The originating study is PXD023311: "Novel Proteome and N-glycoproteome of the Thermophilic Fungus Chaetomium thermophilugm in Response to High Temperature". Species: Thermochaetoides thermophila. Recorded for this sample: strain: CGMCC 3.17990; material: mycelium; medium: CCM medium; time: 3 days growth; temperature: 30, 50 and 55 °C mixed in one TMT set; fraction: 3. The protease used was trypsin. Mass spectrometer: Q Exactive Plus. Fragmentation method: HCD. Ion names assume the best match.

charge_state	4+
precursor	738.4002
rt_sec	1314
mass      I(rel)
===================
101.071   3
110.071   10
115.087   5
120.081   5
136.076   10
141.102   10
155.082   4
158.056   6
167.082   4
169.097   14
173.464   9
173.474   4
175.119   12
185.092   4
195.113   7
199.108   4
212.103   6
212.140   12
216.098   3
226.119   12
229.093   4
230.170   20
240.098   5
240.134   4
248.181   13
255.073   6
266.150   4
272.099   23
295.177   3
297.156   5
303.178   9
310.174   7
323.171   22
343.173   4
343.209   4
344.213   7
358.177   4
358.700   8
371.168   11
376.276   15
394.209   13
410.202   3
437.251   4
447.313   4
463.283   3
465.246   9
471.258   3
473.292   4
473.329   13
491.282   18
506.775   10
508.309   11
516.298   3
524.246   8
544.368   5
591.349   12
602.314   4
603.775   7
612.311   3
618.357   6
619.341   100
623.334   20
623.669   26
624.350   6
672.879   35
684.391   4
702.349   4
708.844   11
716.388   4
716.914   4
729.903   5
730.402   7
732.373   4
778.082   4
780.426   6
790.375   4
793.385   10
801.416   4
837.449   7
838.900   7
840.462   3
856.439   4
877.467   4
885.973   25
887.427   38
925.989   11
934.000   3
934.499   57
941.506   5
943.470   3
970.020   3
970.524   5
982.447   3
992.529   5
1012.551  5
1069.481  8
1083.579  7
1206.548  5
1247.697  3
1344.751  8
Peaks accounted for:
y1 +R 175.119
y2 +Q 303.178
y6 793.385
y8 +PK[TMT6plex] 1247.697
y8(2+) 624.350
y9 +P 1344.751
y9(2+) 672.879
y10(2+) +N 729.903
y11(2+) +T 780.426
y12(2+) +N 837.449
y13(2+) +P 885.973
y14(2+) +P 934.499
y14(3+) 623.334
y15(2+) +A 970.020
y19(3+) 778.082
b1 +[TMT6plex]-N 344.213
b2 +F 491.282
b3 +Q 619.341
b4 +P 716.388
b6 +PQ 941.506
b7 +A 1012.551
b8 +A 1083.579
y13-17(2+) 877.467
y14-17(2+) 925.989
b3-17 602.314
a2 463.283
a3 591.349
int(AP-28) 141.102
int(AP) 169.097
int(PP) 195.113
int(PT) 199.108
int(PN) 212.103
int(NT) 216.098
int(QP) 226.119
int(AAP) 240.134
int(APP) 266.150
int(PQA) 297.156
int(QPP) 323.171
int(PPQA) 394.209
int(PPNT) 410.202
int(PPQAA) 465.246
int(PPNTN) 524.246
Q immonium 101.071
F immonium 120.081
Y immonium 136.076
cleaved tag 230.170
y14(3+)+i 623.669
y10(2+)+i 730.402
y15(2+)+i 970.524
Match: [TMT6plex]-NFQPPQAAPPNTNPPK[TMT6plex]PTYEQR - fairly high
PTMs: a TMT 6/10/11-plex tag on the N-terminus and a TMT 6/10/11-plex tag on K16
Bond coverage: 16 of 21
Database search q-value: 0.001
Source protein: Pentatricopeptide repeat-containing protein (CTHT_0052030, G0SDJ7)
Location: 88-109
Protein's organism: Chaetomium thermophilum
Observed mass: 2949.572 Da
Order taken from the database: P5-Q6, P15-K16, P17-E20